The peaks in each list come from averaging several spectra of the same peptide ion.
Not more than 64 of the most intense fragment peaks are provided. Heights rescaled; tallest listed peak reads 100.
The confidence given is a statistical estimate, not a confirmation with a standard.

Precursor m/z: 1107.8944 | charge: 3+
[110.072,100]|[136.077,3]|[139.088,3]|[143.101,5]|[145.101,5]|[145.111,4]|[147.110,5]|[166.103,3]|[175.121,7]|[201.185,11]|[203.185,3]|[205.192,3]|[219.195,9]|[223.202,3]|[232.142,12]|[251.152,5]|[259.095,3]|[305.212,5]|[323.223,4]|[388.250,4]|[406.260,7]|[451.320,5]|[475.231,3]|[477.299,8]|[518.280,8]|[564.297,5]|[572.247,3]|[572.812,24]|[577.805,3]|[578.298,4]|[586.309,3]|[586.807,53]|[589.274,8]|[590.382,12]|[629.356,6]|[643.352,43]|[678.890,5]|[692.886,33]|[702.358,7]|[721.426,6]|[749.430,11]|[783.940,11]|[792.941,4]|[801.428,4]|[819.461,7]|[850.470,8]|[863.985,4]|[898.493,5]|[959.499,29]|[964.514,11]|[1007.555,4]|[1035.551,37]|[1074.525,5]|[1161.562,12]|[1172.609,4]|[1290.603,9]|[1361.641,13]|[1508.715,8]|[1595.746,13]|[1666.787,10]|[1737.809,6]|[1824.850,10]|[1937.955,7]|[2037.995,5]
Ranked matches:
1. (+304.21)-TAIMENAHLVLSAASFAESDGTVINNEGR | 0.99
Mods: an iTRAQ 8-plex tag on the N-terminus
Formula: C134[13C]7H229N40[15N]O49S
Monoisotopic mass: 3320.6614 Da
Matched intensity: 80%
Source protein: NADH-quinone oxidoreductase subunit G (nuoG, P33602)
Order not fixed by the main ion series: G21-T22, N26-E27
Peak annotations:
immonium H 110.072
y1 175.121
y2 232.142
internal HL 251.152
cleaved tag 305.212
b1 406.260
y4 475.231
b2 477.299
y5-NH3 572.247
b8-H2O++ 577.805
b8-NH3++ 578.298
b8++ 586.807
y5 589.274
b3 590.382
b9++ 643.352
b10++ 692.886
y6 702.358
b4 721.426
b11++ 749.430
b12-H2O++ 783.940
b12++ 792.941
y7 801.428
b13-H2O++ 819.461
b5 850.470
b14++ 863.985
b15-H2O++ 898.493
y9 959.499
b6 964.514
b17-H2O++ 1007.555
b7 1035.551
y10 1074.525
y11 1161.562
b8 1172.609
y12 1290.603
y13 1361.641
y14 1508.715
y15 1595.746
y16 1666.787
y17 1737.809
y18 1824.850

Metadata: Sample organism: Escherichia coli. Which fragmentation method? HCD.